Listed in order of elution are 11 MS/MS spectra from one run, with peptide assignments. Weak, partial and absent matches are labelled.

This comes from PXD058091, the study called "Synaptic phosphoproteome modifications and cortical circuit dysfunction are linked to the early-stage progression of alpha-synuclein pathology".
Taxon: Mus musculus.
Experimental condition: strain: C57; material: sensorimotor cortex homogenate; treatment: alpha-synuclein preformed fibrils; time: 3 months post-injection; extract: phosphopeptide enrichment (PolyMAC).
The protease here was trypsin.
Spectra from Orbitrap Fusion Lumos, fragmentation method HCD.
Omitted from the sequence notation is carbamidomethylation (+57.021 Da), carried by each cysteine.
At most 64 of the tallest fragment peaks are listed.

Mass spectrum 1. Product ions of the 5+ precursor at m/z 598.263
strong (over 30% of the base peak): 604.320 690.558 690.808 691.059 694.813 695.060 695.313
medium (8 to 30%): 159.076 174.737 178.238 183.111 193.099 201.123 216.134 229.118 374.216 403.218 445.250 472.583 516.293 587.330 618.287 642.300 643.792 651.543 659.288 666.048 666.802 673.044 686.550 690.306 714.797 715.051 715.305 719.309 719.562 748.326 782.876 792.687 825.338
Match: IDASKNEEDEGHSNSS(ph)PRHTEAAAAQR
Probability correct: 0.75
Other possibilities: something else, 0.25
Fragment assignments: a2 201.123, b2 229.118, y3 374.216, y11³⁺ 403.218, y4 445.250, y5 516.293, y6 587.330, y11²⁺ 604.320, y15-H3PO4²⁺ 782.876

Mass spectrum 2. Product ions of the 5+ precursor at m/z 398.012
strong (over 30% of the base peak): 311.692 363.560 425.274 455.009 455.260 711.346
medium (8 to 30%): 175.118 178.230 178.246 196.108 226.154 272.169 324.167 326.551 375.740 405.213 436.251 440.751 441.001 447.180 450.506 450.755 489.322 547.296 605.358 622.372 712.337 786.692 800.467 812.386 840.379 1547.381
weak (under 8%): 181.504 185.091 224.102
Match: AGLREGS(ph)EEKVKPPRPR
Probability correct: 0.90
Fragment assignments: y1 175.118, y2 272.169, y5²⁺ 311.692, y8³⁺ 326.551, y6²⁺ 375.740, y7²⁺ 425.274, y8²⁺ 489.322, y5-NH3 605.358, y5 622.372

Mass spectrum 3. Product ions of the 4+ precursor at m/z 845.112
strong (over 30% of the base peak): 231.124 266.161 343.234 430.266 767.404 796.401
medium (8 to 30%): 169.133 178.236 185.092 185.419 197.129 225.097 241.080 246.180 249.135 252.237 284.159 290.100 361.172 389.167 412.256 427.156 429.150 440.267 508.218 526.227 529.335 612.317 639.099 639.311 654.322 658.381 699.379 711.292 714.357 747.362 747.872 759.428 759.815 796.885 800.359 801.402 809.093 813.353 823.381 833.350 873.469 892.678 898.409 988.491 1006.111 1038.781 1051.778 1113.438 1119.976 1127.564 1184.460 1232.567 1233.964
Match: KHSSDVLKEESEDDQNHS(ph)DEDNTEVSPVK
Probability correct: 0.80
Other possibilities: KHSSDVLKEES(ph)EDDQNHSDEDNTEVSPVK, 0.10
Fragment assignments (top candidate): y2 246.180, b2-NH3 249.135, b2 266.161, internal VSP 284.159, internal SSD 290.100, y3 343.234, internal SSDV 389.167, y4-H2O 412.256, internal HSSD 427.156, y4 430.266, y5 529.335, b6 654.322, y6 658.381, y7 759.428, y13-H2O²⁺ 759.815, b7 767.404, b14²⁺ 800.359, y8 873.469, y9 988.491, y11 1232.567

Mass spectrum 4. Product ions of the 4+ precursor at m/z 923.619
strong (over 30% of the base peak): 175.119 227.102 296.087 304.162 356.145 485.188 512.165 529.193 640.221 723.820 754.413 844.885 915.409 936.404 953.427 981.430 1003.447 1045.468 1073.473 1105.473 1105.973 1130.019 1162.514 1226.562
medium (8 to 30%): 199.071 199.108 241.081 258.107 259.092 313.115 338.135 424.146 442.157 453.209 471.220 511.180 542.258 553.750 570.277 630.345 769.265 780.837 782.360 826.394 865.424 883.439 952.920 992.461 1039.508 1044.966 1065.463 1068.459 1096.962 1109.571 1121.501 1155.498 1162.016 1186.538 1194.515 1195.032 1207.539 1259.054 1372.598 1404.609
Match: ES(ph)ESDQEPEEEIGM(ox)TSEKNPQDEQERMEER
Probability correct: 0.50
Other possibilities: ESES(ph)DQEPEEEIGM(ox)TSEKNPQDEQERMEER, 0.40
Fragment assignments (top candidate): y1 175.119, b2-H3PO4 199.071, y2 304.162, internal EPE-H2O 338.135, internal EPE 356.145, internal EPEE 485.188, y8²⁺ 553.750, y11²⁺ 723.820, y12²⁺ 780.837, y13²⁺ 844.885, y23³⁺ 936.404, y15²⁺ 952.920, y15²⁺ 13C 953.427, y16²⁺ 1003.447, y17-NH3²⁺ 1068.459, y18-CH4SO²⁺ 1073.473, y18-NH3²⁺ 1096.962, y18²⁺ 1105.473, y18²⁺ 13C 1105.973, y19-CH4SO²⁺ 1130.019, y19²⁺ 1162.016, y19²⁺ 13C 1162.514

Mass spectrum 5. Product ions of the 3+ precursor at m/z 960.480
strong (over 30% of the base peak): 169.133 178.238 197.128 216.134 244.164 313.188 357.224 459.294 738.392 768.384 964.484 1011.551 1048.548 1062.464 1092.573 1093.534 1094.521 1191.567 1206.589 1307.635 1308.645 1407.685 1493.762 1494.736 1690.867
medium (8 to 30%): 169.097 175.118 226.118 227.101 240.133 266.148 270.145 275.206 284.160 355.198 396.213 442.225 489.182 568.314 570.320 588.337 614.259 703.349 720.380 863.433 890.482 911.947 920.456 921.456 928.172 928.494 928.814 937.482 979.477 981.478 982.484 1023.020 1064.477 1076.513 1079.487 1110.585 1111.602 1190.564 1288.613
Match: VTRPNTS(ph)PEKPVSVTINFEDEPSKK
Probability correct: 0.65
Other possibilities: VTRPNT(ph)SPEKPVSVTINFEDEPSKK, 0.35
Fragment assignments (top candidate): internal PVS-H2O 266.148, y2 275.206, internal PVS 284.160, internal PSK 313.188, internal PEK 355.198, b3 357.224, y4 459.294, b5 568.314, y5-H2O 570.320, y5 588.337, y6 703.349, b7-H3PO4 738.392, b9-H3PO4 964.484, y8 979.477, b9 1062.464, b10-H3PO4 1092.573, y9 1093.534, b10 1190.564, b10 13C 1191.567, y10 1206.589, y11 1307.635, y11 13C 1308.645, y13 1493.762

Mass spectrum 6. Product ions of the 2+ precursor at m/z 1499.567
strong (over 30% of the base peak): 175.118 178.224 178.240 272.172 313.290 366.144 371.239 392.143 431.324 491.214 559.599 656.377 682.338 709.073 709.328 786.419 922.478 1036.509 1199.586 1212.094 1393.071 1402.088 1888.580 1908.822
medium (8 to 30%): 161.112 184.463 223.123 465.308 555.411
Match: (ac)-SDFVES(ph)EAEES(ph)EEEYNHEGEVVPR
Probability correct: 0.90
Fragment assignments: y1 175.118, y2 272.172, y3 371.239, b3 392.143, b4 491.214, y6 656.377, y8 922.478, y9 1036.509, y10 1199.586

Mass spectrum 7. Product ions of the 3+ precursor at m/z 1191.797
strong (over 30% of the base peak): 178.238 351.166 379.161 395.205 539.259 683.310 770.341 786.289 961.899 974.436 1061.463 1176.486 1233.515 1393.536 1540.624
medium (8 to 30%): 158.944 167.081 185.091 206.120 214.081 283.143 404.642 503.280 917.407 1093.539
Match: SSGFYEDPSSTGGPDS(ph)PPSTFCGDSGFSGSGSYGR
Probability correct: 0.45
Other possibilities: SSGFYEDPS(ph)STGGPDSPPSTFCGDSGFSGSGSYGR, 0.20; SSGFYEDPSS(ph)TGGPDSPPSTFCGDSGFSGSGSYGR, 0.15; SSGFYEDPSST(ph)GGPDSPPSTFCGDSGFSGSGSYGR, 0.10
Fragment assignments (top candidate): internal PS-H2O 167.081, internal PS 185.091, b3-H2O 214.081, a4 351.166, b4 379.161, y3 395.205, y5 539.259, y7 683.310, y8 770.341, b7 786.289, y9 917.407, y19²⁺ 961.899, y10 974.436, y11 1061.463, y12 1176.486, y13 1233.515, y14 1393.536, y15 1540.624

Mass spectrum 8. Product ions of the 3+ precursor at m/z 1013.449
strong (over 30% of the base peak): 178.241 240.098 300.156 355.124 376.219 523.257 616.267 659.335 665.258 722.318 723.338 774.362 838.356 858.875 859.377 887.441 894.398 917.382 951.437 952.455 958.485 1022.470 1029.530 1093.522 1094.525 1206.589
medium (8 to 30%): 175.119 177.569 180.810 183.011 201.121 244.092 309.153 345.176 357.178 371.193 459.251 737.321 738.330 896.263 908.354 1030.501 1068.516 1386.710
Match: KSEPSS(ph)PDHGSSAIEQDLAALDAEM(ox)TQK
Probability correct: 0.50
Other possibilities: KSEPS(ph)SPDHGSSAIEQDLAALDAEM(ox)TQK, 0.20; KSEPSSPDHGSS(ph)AIEQDLAALDAEM(ox)TQK, 0.10; KSEPSSPDHGS(ph)SAIEQDLAALDAEM(ox)TQK, 0.10
Fragment assignments (top candidate): internal DLA 300.156, b3 345.176, internal QDL 357.178, internal IEQ 371.193, y3 376.219, y4 523.257, y6-CH4SO 659.335, b13-H2O²⁺ 665.258, y6 723.338, y7-CH4SO 774.362, y7 838.356, y8-CH4SO 887.441, b8 908.354, y8 951.437, y9-CH4SO 958.485, y9 1022.470, y10 1093.522, y10 13C 1094.525, y11 1206.589

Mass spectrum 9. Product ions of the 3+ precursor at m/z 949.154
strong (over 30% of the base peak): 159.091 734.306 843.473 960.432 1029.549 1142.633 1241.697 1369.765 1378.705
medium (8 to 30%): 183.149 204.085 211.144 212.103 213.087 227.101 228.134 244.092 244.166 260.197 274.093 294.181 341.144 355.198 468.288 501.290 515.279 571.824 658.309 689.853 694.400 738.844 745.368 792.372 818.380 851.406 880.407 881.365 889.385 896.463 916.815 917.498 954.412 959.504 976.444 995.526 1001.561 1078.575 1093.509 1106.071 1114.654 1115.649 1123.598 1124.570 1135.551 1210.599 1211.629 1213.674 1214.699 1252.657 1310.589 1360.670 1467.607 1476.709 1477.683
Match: LIRPEYAWIVQPASGAVSDRPGAS(ph)PK
Probability correct: 0.90
Fragment assignments: immonium W 159.091, internal PE 227.101, internal VQ 228.134, y2 244.166, b8²⁺ 515.279, b9²⁺ 571.824, y15-H3PO4²⁺ 689.853, y7-H3PO4 694.400, y15²⁺ 738.844, y7 792.372, b7 843.473, y8-H2O 889.385, y9-H3PO4 896.463, b17-H2O²⁺ 917.498, y10-H3PO4 995.526, a8 1001.561, b8 1029.549, y10 1093.509, y12-H3PO4 1123.598, b9 1142.633, y13-H3PO4 1210.599, b10 1241.697, b24-H3PO4²⁺ 1252.657, b11 1369.765, y15-H3PO4 1378.705, y15 1476.709

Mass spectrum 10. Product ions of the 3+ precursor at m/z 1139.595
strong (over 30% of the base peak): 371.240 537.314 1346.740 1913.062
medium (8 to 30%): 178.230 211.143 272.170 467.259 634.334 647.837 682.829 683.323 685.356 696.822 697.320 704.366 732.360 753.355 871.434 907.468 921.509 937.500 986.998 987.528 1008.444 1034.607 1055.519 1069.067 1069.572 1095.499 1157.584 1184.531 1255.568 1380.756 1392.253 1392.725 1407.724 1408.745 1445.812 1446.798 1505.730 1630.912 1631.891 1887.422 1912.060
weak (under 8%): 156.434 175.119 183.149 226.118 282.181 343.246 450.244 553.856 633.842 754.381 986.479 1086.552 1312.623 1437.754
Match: RTLPS(ph)PPPEEAHLPLAGQVPSQLYAASLLQR
Probability correct: 0.90
Fragment assignments: y1 175.119, internal LP-CO 183.149, internal LP 211.143, internal PLA 282.181, a3 343.246, b3 371.240, internal PLAGQ 467.259, b5-H3PO4 537.314, b12-H3PO4²⁺ 647.837, b12²⁺ 696.822, b12²⁺ 13C 697.320, b13-H3PO4²⁺ 704.366, b13²⁺ 753.355, y8 921.509, b18-H3PO4²⁺ 937.500, b18²⁺ 986.479, y9 1034.607, b10-H3PO4 1086.552, b11-H3PO4 1157.584, b10 1184.531, b11 1255.568, y12 1346.740, b13-H3PO4 1407.724, y13 1445.812, b13 1505.730, y15 1630.912, y18 1912.060, y18 13C 1913.062

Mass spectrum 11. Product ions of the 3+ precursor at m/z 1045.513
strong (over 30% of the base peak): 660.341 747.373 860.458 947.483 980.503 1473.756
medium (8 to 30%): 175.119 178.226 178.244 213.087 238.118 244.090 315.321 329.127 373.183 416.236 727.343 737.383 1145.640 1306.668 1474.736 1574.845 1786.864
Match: MGMEAVMALLEATPDTPACVVSLSGNQSVR
Probability correct: 0.90
Fragment assignments: y1 175.119, internal PD 213.087, internal PAC 329.127, y6 660.341, y14²⁺ 737.383, y7 747.373, y8 860.458, y9 947.483, y11 1145.640, y14 1473.756, y17 1786.864